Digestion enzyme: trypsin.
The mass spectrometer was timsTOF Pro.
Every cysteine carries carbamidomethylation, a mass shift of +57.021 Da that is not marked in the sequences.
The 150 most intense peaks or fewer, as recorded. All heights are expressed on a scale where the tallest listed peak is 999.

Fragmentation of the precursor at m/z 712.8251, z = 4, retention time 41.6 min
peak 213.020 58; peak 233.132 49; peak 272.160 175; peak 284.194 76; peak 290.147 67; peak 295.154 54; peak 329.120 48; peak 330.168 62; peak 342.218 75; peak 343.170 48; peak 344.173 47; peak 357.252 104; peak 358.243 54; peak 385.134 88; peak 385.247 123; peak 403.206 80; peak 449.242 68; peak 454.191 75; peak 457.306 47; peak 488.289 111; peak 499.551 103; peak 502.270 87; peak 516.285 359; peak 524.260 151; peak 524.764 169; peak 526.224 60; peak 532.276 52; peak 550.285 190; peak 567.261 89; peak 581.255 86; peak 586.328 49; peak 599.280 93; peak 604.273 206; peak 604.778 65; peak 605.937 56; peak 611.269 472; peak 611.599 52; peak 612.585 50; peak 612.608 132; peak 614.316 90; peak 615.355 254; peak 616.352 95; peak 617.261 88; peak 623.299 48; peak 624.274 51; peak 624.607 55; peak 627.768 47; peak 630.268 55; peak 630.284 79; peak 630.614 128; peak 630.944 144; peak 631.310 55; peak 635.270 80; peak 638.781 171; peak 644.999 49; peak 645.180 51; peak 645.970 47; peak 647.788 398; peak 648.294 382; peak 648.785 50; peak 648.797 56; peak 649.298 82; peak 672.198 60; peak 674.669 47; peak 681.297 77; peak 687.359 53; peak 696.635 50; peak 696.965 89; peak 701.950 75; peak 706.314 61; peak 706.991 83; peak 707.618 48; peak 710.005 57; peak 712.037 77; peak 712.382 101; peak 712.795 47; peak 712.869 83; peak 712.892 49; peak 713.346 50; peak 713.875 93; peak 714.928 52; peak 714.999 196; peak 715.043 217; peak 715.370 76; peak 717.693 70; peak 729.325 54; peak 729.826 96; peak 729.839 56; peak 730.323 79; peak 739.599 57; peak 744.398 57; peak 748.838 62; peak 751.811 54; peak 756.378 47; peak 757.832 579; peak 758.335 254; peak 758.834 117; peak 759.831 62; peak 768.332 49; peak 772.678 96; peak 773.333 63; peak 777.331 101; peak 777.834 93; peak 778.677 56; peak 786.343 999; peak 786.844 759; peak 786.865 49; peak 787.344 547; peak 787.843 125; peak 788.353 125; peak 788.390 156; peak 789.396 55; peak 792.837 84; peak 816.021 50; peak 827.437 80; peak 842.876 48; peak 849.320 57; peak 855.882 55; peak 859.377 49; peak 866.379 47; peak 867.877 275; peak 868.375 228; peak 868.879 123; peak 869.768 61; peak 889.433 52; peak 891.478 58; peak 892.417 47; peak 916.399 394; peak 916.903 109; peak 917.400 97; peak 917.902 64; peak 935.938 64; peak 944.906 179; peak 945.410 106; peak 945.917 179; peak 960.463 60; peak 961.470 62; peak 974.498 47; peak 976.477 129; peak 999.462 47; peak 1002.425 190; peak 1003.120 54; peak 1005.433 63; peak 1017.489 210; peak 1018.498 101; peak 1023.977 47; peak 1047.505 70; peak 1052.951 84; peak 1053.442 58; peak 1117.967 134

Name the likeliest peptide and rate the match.
- TGLIMVETDGPYGGYSCASTTHTHHR (0.99)

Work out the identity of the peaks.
[(449.24, "y3"), (550.29, "y4"), (788.39, "y6"), (889.43, "y7"), (976.48, "y8"), (1047.51, "y9"), (524.26, "y9^2+"), (604.27, "y10^2+"), (647.79, "y11^2+"), (729.33, "y12^2+"), (757.83, "y13^2+"), (786.34, "y14^2+"), (867.88, "y15^2+"), (916.40, "y16^2+"), (611.27, "y16^3+"), (944.91, "y17^2+"), (630.28, "y17^3+"), (1002.43, "y18^2+"), (1052.95, "y19^2+"), (272.16, "b3"), (385.25, "b4"), (516.29, "b5"), (615.36, "b6"), (744.40, "b7"), (960.46, "b9"), (1017.49, "b10"), (295.15, "y2-NH3"), (532.28, "y4-H2O"), (638.78, "y11-H2O^2+"), (748.84, "y13-H2O^2+"), (777.33, "y14-H2O^2+"), (827.44, "b8-H2O"), (357.25, "a4"), (488.29, "a5"), (330.17, "int(VET)"), (524.76, "y9^2+ isotope"), (604.78, "y10^2+ isotope"), (611.60, "y16^3+ isotope"), (630.61, "y17^3+ isotope"), (630.94, "y17^3+ 2nd isotope"), (648.29, "y11^2+ isotope"), (648.80, "y11^2+ 2nd isotope"), (649.30, "y11^2+ 3rd isotope"), (758.34, "y13^2+ isotope"), (758.83, "y13^2+ 2nd isotope"), (777.83, "y14-H2O^2+ isotope"), (786.84, "y14^2+ isotope"), (787.34, "y14^2+ 2nd isotope"), (787.84, "y14^2+ 3rd isotope"), (789.40, "y6 isotope"), (868.38, "y15^2+ isotope"), (868.88, "y15^2+ 2nd isotope"), (916.90, "y16^2+ isotope"), (917.40, "y16^2+ 2nd isotope"), (917.90, "y16^2+ 3rd isotope"), (945.41, "y17^2+ isotope"), (945.92, "y17^2+ 2nd isotope"), (961.47, "b9 isotope"), (1018.50, "b10 isotope")]

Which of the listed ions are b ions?
b3, b4, b5, b6, b7, b9 and b10.

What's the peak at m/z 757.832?
m/z: 757.832 | Ion: y13^2+ | Description: the last 13 residues (GYSCASTTHTHHR), charge 2+